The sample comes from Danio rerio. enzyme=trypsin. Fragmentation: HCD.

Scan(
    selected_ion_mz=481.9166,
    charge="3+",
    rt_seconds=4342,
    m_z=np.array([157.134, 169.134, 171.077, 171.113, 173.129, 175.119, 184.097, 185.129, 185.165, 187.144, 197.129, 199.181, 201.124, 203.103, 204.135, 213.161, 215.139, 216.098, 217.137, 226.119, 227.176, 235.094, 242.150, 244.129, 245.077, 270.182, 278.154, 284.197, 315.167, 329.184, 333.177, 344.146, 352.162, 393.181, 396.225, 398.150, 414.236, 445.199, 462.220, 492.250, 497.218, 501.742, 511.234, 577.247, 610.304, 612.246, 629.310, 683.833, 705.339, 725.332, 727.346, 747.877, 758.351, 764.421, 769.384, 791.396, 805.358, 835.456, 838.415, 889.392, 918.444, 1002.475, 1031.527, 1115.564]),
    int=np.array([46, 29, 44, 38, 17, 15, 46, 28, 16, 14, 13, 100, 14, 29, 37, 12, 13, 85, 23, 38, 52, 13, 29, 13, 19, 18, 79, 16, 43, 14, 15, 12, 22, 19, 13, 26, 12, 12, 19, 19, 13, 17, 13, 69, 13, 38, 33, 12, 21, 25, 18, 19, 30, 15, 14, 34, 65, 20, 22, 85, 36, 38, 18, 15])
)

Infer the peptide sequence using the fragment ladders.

Neutral mass 1442.728 Da (precursor m/z 481.9166, 3+).

Reading from the C-terminal end, the y series starts at water plus a proton (19.018):
y2 278.154: +259.136 = a gap, perhaps K + M
y3 393.181: +115.027 = D
y4 492.250: +99.069 = V
y5 629.310: +137.060 = H
y6 758.351: +129.041 = E
y7 889.392: +131.041 = M
y8 1002.475: +113.083 = L/I
y9 1115.564: +113.089 = L/I
Delta (MH+ - last y): 328.17 = an unassigned stretch

The b series is read from the N-terminus and starts from a proton (1.007):
b? 216.098: +215.091 = a gap, perhaps N + T, or Q + S
b? 329.184: +113.086 = L/I

These steps get as far as [215.091]LLLMEHVD[259.136], leaving the gaps open. L = Leu or Ile.

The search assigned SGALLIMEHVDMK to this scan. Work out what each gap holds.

The gap of 215.091 is SGA, calculated 215.091.
The gap of 259.136 is MK, calculated 259.135.
Total: 1442.726 Da calculated, 1442.728 Da from the precursor.

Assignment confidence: 99%
Explained peaks:
y2	278.154
y3	393.181
y4	492.250
y5	629.310
y6	758.351
y7	889.392
y7^2	445.199
y8	1002.475
y8^2	501.742
y9	1115.564
b3	216.098
b4	329.184
int(GAL)	242.150
int(HVD)	352.162
int(MEH)	398.150
int(MEHV)	497.218
int(IMEH)	511.234